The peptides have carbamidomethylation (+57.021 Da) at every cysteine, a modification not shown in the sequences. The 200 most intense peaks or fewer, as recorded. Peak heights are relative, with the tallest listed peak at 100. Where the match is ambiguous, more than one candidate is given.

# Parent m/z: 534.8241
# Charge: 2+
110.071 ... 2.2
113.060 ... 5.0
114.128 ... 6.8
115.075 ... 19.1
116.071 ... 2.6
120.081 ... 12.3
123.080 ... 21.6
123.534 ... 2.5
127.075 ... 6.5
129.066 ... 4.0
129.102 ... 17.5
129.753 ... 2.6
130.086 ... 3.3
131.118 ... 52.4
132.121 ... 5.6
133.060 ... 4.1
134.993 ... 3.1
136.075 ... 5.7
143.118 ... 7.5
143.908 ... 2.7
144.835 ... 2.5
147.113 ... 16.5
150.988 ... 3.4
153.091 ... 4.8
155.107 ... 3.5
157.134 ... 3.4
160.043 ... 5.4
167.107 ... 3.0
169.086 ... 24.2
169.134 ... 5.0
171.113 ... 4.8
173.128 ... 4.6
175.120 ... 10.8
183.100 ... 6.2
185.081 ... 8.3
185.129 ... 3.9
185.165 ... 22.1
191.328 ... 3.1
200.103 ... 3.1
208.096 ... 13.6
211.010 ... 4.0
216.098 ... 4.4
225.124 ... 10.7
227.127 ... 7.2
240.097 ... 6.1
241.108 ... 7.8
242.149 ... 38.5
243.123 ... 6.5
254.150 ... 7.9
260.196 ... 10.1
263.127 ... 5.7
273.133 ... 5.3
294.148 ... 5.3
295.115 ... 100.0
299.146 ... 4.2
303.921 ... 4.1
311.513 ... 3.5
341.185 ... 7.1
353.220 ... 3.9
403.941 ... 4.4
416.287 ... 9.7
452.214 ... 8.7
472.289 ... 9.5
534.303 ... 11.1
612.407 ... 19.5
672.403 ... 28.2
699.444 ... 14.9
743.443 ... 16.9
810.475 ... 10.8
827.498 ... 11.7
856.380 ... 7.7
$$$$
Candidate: LQQSPVGVIK (99%)
Modified residues: none
Elemental formula: C48H85N13O14
Monoisotopic mass: 1067.6339 Da
Error: -0.2 ppm
Cleavages seen: 6 of 9
Source protein: Cytochrome b6-f complex subunit PetP (Synpcc7942_2086, Q31LF3)
Protein's organism: Synechococcus elongatus
Measured neutral mass: 1067.634 Da
Order taken from the database: L1-Q2, P5-V6, G7-V8
Identified fragments:
147.113,y1 +K
260.196,y2 +I
416.287,y4 +GV
612.407,y6 +PV
699.444,y7 +S
827.498,y8 +Q
242.149,b2 +LQ
129.102,y1-H2O
130.086,y1-NH3
810.475,y8-NH3
225.124,b2-NH3
254.150,int(PVG)
353.220,int(PVGV)

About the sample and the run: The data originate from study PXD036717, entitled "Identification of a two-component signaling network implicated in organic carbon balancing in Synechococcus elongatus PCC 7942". This one is from Synechococcus elongatus PCC 7942 = FACHB-805. Sample conditions: strain: PCC 7942; material: cells; genotype: sucrose export strain (CscB-SPS); extract: streptavidin-enriched biotinylated proteins; comparison: ManS-APEX2 bait versus parent strain without fusion. For digestion, trypsin was used. MS instrument: Q Exactive. Fragments with a clear isotope pattern were recalculated as singly charged ions.